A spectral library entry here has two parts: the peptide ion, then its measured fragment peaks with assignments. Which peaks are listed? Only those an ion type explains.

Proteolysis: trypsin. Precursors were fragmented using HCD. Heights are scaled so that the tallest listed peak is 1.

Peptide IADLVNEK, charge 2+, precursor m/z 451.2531
84.044  0.099 immonium E-H2O
84.080  0.219 immonium K-NH3
86.096  0.966 immonium L/I
129.102  1.000 y1-H2O
130.086  0.169 y1-NH3
147.112  0.662 y1
157.133  0.377 a2
185.128  0.244 b2
300.155  0.121 b3
390.200  0.236 y3
489.273  0.101 y4
602.350  0.204 y5
717.381  0.364 y6
788.413  0.494 y7
Conf.: confident

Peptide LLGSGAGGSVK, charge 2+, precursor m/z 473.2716
84.081  0.030 immonium K-NH3
86.096  0.394 immonium L/I
129.102  0.086 y1-H2O
130.086  0.020 y1-NH3
147.112  0.057 y1
171.112  0.033 internal LG
199.180  0.726 a2
227.175  0.196 b2
284.195  0.033 b3
322.672  0.020 y8-H2O++
333.216  0.023 y3
390.235  0.023 y4
407.724  0.030 y10-H2O++
447.257  0.047 y5
518.287  0.018 y6
575.315  0.096 y7
662.347  0.093 y8
701.356  0.088 y9-H2O
719.367  1.000 y9
832.450  0.158 y10
Conf.: confident

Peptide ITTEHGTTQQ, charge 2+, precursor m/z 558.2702
84.044  0.139 immonium E-H2O
86.096  0.388 immonium L/I
101.070  0.172 immonium Q
130.049  0.392 y1-NH3
147.076  1.000 y1
187.144  0.489 a2
215.139  0.333 b2
257.123  0.157 y2-H2O
258.106  0.163 y2-NH3
549.257  0.127 precursor-H2O++
639.307  0.186 b6
740.356  0.254 b7
823.395  0.233 b8-H2O
841.409  0.166 b8
901.401  0.348 y8
951.447  0.285 b9-H2O
969.474  0.359 b9
1002.449  0.359 y9
Conf.: confident

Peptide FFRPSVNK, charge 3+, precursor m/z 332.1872
84.080  0.127 immonium K-NH3
87.055  0.025 immonium N
120.080  1.000 immonium F
129.102  0.280 y1-H2O
130.086  0.092 y1-NH3
147.112  0.146 y1
244.129  0.032 y2-NH3
261.155  0.046 y2
304.176  0.098 internal FR
424.244  0.061 y7++
488.262  0.084 internal FRPS
544.306  0.020 y5
Conf.: confident